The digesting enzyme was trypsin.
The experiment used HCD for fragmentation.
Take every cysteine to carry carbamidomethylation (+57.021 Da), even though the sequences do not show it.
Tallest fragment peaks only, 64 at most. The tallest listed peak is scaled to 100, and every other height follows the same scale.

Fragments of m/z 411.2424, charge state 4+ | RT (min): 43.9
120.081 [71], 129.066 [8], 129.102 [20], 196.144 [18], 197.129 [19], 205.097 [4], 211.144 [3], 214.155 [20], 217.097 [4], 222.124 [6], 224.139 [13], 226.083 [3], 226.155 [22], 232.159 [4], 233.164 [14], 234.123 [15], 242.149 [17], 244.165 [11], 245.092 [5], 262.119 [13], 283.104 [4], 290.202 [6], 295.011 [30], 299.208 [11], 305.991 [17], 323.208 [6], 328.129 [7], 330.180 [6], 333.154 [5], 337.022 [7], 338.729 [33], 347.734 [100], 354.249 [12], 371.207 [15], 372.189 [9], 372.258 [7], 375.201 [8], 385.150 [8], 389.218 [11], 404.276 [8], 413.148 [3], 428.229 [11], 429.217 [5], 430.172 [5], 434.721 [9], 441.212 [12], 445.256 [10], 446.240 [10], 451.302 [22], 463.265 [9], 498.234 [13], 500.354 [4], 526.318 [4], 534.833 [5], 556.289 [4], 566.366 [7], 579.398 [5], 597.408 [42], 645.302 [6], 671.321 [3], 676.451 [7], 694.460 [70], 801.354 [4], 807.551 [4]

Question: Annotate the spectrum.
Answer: imm. F = 120.081; y(1)-H2O = 129.102; internal FG = 205.097; internal IP = 211.144; a(2) = 214.155; b(2)-H2O = 224.139; y(2)-H2O = 226.155; y(6)+++ = 232.159; internal NF-CO = 234.123; b(2) = 242.149; y(2) = 244.165; internal NF = 262.119; y(5)++ = 299.208; internal PPK = 323.208; internal FGQ = 333.154; y(6)++ = 347.734; y(3)-H2O = 354.249; b(3)-H2O = 371.207; b(3)-NH3 = 372.189; y(3) = 372.258; internal NFI = 375.201; b(3) = 389.218; y(7)++ = 404.276; b(4)-H2O = 428.229; b(4)-NH3 = 429.217; b(4) = 446.240; internal PPKK = 451.302; y(4) = 500.354; y(9)-NH3++ = 526.318; y(9)++ = 534.833; b(5)-H2O = 556.289; y(5) = 597.408; y(6) = 694.460; y(7) = 807.551

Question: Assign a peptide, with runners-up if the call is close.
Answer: QIFGQNFIPPKKPK
Confidence: secure